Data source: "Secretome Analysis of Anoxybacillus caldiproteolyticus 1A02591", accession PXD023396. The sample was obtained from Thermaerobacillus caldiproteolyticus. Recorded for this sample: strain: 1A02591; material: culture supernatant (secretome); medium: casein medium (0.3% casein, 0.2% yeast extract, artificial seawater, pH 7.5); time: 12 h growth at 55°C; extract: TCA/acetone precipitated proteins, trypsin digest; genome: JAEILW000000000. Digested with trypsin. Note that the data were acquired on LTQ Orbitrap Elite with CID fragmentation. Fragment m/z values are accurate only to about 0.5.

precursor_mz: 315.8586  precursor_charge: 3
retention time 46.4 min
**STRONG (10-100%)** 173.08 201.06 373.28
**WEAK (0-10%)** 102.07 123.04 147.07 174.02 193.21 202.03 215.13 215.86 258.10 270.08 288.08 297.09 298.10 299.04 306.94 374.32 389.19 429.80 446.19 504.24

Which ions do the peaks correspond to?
{"373.28": "y6++", "429.80": "y7++", "201.06": "b2", "173.08": "a2"}

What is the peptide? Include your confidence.
1) SILKDIEK, confident, 99%

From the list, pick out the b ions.
b2.